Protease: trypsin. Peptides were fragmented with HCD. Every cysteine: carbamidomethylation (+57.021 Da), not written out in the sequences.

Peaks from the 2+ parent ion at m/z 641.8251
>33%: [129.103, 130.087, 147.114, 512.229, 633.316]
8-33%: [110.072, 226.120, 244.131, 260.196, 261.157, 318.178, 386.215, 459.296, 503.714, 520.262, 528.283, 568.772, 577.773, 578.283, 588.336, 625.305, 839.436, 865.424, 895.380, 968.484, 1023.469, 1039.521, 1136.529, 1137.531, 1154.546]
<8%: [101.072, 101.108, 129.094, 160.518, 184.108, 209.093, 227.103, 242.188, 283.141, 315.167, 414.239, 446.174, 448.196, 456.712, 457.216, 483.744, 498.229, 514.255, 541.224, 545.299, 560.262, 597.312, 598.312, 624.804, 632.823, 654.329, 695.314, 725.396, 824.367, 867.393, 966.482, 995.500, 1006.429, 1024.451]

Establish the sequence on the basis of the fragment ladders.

Precursor: m/z 641.8251; charge: 2+; neutral mass: 1281.636 Da.

The y ladder begins at 19.018 (water plus a proton) and is read from the C-terminus:
y1 147.114: +128.096 = K
y2 260.196: +113.082 = L/I
y4 459.296: +199.100 = possibly A + Q
y5 588.336: +129.040 = E
y6 725.396: +137.060 = H
y7 839.436: +114.040 = N
y8 968.484: +129.048 = E
y9 1039.521: +71.037 = A
y10 1154.546: +115.025 = D
Step from the last y ion to MH+: 128.10 = K

b ions in order from the N-terminus, measured from a proton (1.007):
b2 244.131: +243.124 = possibly D + K, or R + S
b3 315.167: +71.036 = A
b 695.314: +380.147 = a gap (residues unknown)
b 824.367: +129.053 = E
b 1023.469: +199.102 = possibly A + Q
Subtract the last b ion from the whole peptide (MH+, less water): 241.16 = possibly K + L/I

The steps fix KDAENHE[199.102]LK, where a mass stands for residues that they leave open. Leu and Ile weigh the same, so both are written L.

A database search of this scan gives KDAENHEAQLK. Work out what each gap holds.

The gap of 199.102 is AQ, calculated 199.096.
Total: 1281.631 Da calculated, 1281.636 Da from the precursor.

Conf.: 99%
What each peak is:
- y1, 147.114
- y2, 260.196
- y4, 459.296
- y5, 588.336
- y6, 725.396
- y7, 839.436
- y8, 968.484
- y9, 1039.521
- y9++, 520.262
- y10, 1154.546
- y10++, 577.773
- b2, 244.131
- b3, 315.167
- b6, 695.314
- b7, 824.367
- b8, 895.380
- b8++, 448.196
- b9, 1023.469
- b9++, 512.229
- b10, 1136.529
- b10++, 568.772
- y1-H2O, 129.103
- y1-NH3, 130.087
- y2-H2O, 242.188
- y10-NH3, 1137.531
- b2-H2O, 226.120
- b2-NH3, 227.103
- b5-NH3, 541.224
- b9-NH3, 1006.429
- b9-NH3++, 503.714
- b10-NH3++, 560.262
- a1, 101.108
- a8, 867.393
- p-H2O++, 632.823
- p-NH3++, 633.316
- immonium Q, 101.072
- immonium H, 110.072